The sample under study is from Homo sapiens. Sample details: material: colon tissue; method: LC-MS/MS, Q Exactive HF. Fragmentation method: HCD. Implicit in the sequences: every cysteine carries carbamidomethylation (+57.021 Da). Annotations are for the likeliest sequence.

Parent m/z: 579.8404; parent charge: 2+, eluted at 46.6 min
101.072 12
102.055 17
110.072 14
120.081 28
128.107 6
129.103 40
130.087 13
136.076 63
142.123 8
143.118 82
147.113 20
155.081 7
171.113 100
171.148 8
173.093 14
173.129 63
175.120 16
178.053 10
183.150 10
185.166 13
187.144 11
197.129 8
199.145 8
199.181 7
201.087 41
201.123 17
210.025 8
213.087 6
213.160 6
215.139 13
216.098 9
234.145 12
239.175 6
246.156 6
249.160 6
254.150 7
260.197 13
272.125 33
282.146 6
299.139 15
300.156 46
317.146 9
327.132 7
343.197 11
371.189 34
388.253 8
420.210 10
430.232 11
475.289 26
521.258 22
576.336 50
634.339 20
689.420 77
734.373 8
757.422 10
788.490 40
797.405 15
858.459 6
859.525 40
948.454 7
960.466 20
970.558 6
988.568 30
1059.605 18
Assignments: 101.072: Imm-Q, 102.055: Imm-E, 129.103: y1-18, 130.087: y1-17, 143.118: a2, 147.113: y1, 171.113: b2, 173.093: int. AE-28, 185.166: int. VL-28, 187.144: int. LT-28, 197.129: int. LT-18, 201.087: int. AE, 213.160: int. VL, 215.139: int. LT, 216.098: int. SQ, 260.197: y2, 272.125: int. AEA, 282.146: b3-18, 300.156: b3, 317.146: int. TSQ, 343.197: a4, 371.189: b4, 388.253: y3, 430.232: int. LTSQ, 475.289: y4, 576.336: y5, 689.420: y6, 788.490: y7, 859.525: y8, 970.558: y9-18, 988.568: y9, 1059.605: y10
Best candidate: VAEAVLTSQLK (very high)
Chemical formula: C51H91N13O17; Precursor error: +0.6 ppm; Share of listed intensity explained: 65%; Residues the ladder does not order: none